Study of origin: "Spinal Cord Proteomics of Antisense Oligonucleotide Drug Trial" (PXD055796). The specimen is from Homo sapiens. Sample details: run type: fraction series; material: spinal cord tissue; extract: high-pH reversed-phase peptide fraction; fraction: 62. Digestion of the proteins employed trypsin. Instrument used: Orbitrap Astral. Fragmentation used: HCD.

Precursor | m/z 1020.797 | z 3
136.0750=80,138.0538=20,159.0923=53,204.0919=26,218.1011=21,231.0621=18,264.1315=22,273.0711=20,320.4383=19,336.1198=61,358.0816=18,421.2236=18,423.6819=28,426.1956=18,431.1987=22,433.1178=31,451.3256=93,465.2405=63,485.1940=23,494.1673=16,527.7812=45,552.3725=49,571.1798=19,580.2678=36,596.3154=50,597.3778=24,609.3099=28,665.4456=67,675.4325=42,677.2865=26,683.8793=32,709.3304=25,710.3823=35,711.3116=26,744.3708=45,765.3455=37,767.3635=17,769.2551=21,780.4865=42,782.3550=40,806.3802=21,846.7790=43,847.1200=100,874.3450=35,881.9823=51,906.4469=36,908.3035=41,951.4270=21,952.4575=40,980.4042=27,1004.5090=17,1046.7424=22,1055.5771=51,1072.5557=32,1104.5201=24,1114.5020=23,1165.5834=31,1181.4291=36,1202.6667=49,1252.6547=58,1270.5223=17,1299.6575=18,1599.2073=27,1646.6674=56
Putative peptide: (+304.21)-C(+57.02)DQGWYGDAC(+57.02)QYPTNC(+57.02)DLTK(+304.21)
Posterior probability: 0.99
Competing matches: nothing close
Monoisotopic mass: 3059.3709 Da
Matched intensity: 32%
Bond coverage: 11 of 19
Source protein: Integrin beta-like protein 1 (ITGBL1, O95965)
Residues: 117-136
Protein's organism: Homo sapiens
Precursor neutral mass: 3059.369 Da
What each peak is: 136.08 is Imm-Y, 159.09 is Imm-W, 336.12 is YGD internal, 451.33 is y1, 465.24 is b1, 527.78 is y6(2+), 552.37 is y2, 580.27 is b2, 665.45 is y3, 765.35 is b4, 780.49 is y4, 951.43 is b5, 1114.50 is b6, 1252.65 is y8